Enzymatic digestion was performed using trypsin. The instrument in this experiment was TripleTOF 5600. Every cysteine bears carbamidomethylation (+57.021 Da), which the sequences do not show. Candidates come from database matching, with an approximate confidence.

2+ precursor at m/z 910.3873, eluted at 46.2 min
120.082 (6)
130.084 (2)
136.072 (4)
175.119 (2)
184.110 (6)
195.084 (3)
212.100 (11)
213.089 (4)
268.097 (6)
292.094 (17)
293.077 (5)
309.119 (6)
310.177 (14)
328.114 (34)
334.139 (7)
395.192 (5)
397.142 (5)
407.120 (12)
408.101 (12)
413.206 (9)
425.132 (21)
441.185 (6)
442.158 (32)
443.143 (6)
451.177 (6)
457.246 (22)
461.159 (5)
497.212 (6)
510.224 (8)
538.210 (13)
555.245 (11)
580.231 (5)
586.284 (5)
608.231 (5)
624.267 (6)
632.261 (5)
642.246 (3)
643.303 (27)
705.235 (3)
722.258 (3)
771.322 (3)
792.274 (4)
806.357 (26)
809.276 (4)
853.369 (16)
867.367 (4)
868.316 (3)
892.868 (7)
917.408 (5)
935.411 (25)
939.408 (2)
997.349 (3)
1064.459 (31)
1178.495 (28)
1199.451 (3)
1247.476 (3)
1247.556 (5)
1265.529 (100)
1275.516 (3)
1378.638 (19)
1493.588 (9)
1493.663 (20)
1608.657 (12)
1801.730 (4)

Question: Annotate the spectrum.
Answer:
310.18: y2
457.25: y3
586.28: y4
643.30: y5
806.36: y6
935.41: y7
1064.46: y8
1178.50: y9
1265.53: y10
1378.64: y11
1493.66: y12
1608.66: y13
853.37: y14^2
212.10: b2
442.16: b4
555.25: b5
130.08: y1-17
917.41: y7-18
309.12: b3-18
425.13: b4-17
538.21: b5-17
624.27: b6-18
868.32: b8-17
1493.59: b13-17
184.11: a2
328.11: internal PDD
334.14: internal GEF
120.08: imm(F)

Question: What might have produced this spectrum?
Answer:
1) NPDDISNEEYGEFYK, high

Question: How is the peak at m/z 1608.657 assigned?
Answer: The ion y13 accounts for m/z 1608.657: the last 13 residues (DDISNEEYGEFYK), charge 1+.

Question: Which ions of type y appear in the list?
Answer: y2, y3, y4, y5, y6, y7, y8, y9, y10, y11, y12, y13 and y14.

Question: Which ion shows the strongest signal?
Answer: The peak at m/z 1265.529 belongs to y10, i.e. the last 10 residues (SNEEYGEFYK), charge 1+.

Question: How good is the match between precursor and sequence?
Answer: Since the calculated m/z is 910.3865, the error works out to +0.9 ppm.